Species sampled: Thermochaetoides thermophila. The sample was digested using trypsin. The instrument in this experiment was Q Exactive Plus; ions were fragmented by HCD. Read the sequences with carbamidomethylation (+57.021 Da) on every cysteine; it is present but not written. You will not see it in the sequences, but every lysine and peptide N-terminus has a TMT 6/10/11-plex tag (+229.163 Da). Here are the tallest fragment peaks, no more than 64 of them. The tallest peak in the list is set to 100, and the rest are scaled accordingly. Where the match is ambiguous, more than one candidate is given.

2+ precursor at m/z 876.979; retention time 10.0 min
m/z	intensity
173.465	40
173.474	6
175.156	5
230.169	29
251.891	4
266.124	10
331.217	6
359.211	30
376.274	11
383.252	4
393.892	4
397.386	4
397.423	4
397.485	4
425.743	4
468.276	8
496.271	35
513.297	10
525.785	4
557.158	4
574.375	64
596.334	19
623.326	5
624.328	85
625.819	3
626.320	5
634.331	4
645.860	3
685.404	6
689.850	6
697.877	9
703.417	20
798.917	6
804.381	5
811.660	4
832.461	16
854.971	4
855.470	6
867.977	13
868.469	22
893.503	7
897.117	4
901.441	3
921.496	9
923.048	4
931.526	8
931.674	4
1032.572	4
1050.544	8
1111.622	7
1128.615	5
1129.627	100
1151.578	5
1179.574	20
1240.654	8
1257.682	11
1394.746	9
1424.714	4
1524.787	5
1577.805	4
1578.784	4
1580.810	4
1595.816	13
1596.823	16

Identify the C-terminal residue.
Lysine, symbol K.

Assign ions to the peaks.
230.17 is cleaved tag; 266.12 is internal-HQ; 331.22 is a1; 359.21 is b1; 376.27 is y1; 468.28 is a2; 496.27 is b2; 574.38 is y3; 596.33 is a3; 624.33 is b3; 685.40 is y4-H2O; 697.88 is y10 2+; 703.42 is y4; 832.46 is y5; 867.98 is precursor-H2O 2+; 868.47 is precursor-NH3 2+; 893.50 is a6; 921.50 is b6; 931.53 is y6; 1032.57 is y7; 1050.54 is b7; 1111.62 is y8-H2O; 1129.63 is y8; 1151.58 is a8; 1179.57 is b8; 1240.65 is y9-NH3; 1257.68 is y9; 1394.75 is y10

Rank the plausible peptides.
* EHQPTVEEPTK (confident, 99%)

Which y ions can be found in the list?
y1, y3, y4, y5, y6, y7, y8, y9 and y10.

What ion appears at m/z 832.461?
What appears at m/z 832.461 is y5, namely the last 5 residues (EEPTK), charge 1+.

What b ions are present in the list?
b1, b2, b3, b6, b7 and b8.

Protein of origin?
Mitochondrial genome maintenance protein MGM101 (CTHT_0044670, G0S960, Chaetomium thermophilum), residues 8 to 18.